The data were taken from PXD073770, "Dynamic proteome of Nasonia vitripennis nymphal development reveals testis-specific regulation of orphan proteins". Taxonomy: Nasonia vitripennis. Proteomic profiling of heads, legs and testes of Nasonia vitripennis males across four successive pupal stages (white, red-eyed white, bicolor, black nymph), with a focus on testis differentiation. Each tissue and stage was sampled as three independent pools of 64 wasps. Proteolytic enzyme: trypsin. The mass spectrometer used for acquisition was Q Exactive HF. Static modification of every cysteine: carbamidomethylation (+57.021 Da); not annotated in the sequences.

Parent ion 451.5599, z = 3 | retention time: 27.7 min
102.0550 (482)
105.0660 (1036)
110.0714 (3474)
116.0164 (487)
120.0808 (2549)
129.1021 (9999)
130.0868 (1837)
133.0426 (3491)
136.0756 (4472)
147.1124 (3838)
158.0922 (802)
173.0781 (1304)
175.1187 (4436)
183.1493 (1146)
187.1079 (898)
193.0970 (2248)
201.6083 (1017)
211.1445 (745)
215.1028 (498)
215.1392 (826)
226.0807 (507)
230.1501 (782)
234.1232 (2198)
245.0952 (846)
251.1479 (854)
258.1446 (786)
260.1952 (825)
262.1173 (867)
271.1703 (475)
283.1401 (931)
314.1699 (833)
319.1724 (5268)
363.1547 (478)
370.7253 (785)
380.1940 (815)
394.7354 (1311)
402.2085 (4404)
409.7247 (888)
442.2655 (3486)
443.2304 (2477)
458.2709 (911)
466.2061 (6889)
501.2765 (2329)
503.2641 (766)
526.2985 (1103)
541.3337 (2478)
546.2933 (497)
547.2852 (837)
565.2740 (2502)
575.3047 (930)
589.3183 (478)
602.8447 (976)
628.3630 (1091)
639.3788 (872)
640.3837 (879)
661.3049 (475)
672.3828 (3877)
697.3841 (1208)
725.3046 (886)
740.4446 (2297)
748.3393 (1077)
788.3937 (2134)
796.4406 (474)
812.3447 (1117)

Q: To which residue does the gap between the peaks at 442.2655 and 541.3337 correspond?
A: The gap comes to 99.0682. The residue that fits is valine (V), residue mass 99.0684.

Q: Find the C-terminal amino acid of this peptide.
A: R (arginine).

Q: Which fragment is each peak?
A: 133.0426 immonium C(cam), 158.0922 y1-NH3, 175.1187 y1, 211.1445 b2-NH3, 271.1703 b5++, 283.1401 y5++, 314.1699 internal VDV, 319.1724 y3, 363.1547 y6++, 402.2085 y4-CH4SO, 442.2655 b4, 466.2061 y4, 501.2765 y5-CH4SO, 541.3337 b5, 565.2740 y5, 628.3630 b6, 661.3049 y6-CH4SO, 725.3046 y6, 748.3393 y7-CH4SO, 788.3937 b7, 812.3447 y7

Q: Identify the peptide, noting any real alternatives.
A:
#1 KVDVVSCVM(+15.99)GSR (confident, 99%)